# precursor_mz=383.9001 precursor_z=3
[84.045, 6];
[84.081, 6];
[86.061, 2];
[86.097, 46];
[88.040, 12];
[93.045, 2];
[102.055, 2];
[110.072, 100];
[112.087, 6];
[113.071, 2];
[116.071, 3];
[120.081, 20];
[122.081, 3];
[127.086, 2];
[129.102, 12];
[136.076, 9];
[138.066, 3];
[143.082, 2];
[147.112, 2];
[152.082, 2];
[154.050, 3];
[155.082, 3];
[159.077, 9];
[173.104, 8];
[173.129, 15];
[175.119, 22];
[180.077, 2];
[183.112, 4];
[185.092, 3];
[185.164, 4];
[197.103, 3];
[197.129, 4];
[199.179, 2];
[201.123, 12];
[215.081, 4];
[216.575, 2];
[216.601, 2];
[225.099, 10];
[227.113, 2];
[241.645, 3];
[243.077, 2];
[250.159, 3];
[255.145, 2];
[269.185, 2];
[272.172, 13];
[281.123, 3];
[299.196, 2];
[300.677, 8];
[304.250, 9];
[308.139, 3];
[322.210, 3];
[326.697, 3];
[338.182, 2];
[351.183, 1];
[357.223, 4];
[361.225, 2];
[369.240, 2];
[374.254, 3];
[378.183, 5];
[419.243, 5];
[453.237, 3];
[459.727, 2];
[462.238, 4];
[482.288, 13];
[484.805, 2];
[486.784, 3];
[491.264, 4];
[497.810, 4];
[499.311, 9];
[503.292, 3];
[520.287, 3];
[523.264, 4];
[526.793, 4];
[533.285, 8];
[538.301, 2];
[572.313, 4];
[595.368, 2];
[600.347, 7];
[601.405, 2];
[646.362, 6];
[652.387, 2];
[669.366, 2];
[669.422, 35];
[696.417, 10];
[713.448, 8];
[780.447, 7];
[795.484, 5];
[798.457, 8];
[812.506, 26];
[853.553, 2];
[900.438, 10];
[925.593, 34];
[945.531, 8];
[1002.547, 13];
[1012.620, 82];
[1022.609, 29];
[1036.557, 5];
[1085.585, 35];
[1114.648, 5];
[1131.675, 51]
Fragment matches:
  175.119 y1 +R
  499.311 y4 +PRA
  250.159 y4++
  713.448 y6 +TL
  357.223 y6++
  812.506 y7 +V
  925.593 y8 +I
  1012.620 y9 +S
  225.099 b2 +HS
  338.182 b3 +I
  538.301 b5 +VT
  482.288 y4-NH3
  241.645 y4-NH3++
  595.368 y5-NH3
  696.417 y6-NH3
  795.484 y7-NH3
  497.810 y9-H2O++
  419.243 b4-H2O
  520.287 b5-H2O
  197.103 a2
  173.129 internal SI-CO
  183.112 internal SI-H2O
  201.123 internal SI
  86.097 immonium L/I
  110.072 immonium H
  112.087 immonium R-NH3
Proposed peptide: HSIVTLPRAR, 99%
Modifications: none
Molecular formula: C50H88N18O13
Calculated monoisotopic mass: 1148.6778 Da
Precursor error: +0.6 ppm
Cleavages seen: 7 of 9
Species: Homo sapiens
Observed mass: 1148.678 Da
Order taken from the database: P7-A9

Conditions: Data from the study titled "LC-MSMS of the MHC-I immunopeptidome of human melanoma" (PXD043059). Organism: Homo sapiens. Recorded for this sample: extract: MHC class I immunoprecipitated peptides. Enzyme: none (no digestion step). Recorded on orbitrap.